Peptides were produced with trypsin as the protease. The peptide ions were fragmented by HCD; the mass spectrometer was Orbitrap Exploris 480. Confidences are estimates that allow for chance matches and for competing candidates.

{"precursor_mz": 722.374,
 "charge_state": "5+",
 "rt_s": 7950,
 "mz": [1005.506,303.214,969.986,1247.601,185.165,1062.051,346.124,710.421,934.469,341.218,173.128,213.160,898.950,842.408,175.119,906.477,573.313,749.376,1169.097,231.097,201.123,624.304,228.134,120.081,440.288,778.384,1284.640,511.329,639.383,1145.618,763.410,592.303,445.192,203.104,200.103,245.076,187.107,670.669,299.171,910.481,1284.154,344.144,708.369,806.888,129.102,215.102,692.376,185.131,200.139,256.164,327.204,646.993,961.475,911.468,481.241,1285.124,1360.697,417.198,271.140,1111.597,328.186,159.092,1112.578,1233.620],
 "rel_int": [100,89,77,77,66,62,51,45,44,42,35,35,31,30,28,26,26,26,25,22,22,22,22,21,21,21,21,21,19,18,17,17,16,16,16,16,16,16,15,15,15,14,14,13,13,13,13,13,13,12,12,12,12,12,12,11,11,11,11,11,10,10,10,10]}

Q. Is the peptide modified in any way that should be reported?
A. None.

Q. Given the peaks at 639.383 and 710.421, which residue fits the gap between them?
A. A difference of 71.038 is observed; it matches alanine (A), residue mass 71.037.

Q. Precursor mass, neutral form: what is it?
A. The m/z less the proton mass (1.00728), all multiplied by 5, is 3606.834 Da.

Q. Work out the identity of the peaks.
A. 175.119 y1+ +R; 303.214 y2+ +K; 592.303 y5+ +SSD; 778.384 y6+ +W; 906.477 y7+ +K; 1247.601 y10+ +PED; 624.304 y10++; 1360.697 y11+ +L; 749.376 y12++ +H; 806.888 y13++ +D; 842.408 y14++ +A; 898.950 y15++ +L; 934.469 y16++ +A; 969.986 y17++ +A; 646.993 y17+++; 1005.506 y18++ +A; 670.669 y18+++; 1062.051 y19++ +L; 708.369 y19+++; 1169.097 y21++ +DV; 1233.620 y22++ +E; 213.160 b2+ +IV; 341.218 b3+ +Q; 440.288 b4+ +V; 511.329 b5+ +A; 639.383 b6+ +Q; 710.421 b7+ +A; 961.475 y17-NH3++; 910.481 b9-H2O+; 911.468 b9-NH3+; 185.165 a2+; 173.128 internal SL-CO; 187.107 internal DV-CO; 200.103 internal AQ; 200.139 internal VQ-CO; 201.123 internal SL; 203.104 internal TE-CO; 215.102 internal DV; 228.134 internal VQ; 231.097 internal TE; 245.076 internal ED; 256.164 internal LAA; 271.140 internal AQA; 299.171 internal QVA; 327.204 internal VQV; 328.186 internal DVL; 344.144 internal EDV; 346.124 internal TED; 445.192 internal TEDV; 159.092 imm(W)

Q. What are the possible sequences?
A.
1. IVQVAQAMSLTEDVLAAALADHLPEDKWSSDKR (confidence 0.99)

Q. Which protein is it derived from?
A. GPI-anchor transamidase component PIGS (Pigs, Q6PD26), residues 186 to 218.

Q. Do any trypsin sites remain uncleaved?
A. No cut occurred after K27 and K32, so the count is 2.

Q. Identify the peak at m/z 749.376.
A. You are looking at y12++ at m/z 749.376, which corresponds to the last 12 residues (HLPEDKWSSDKR), charge 2+.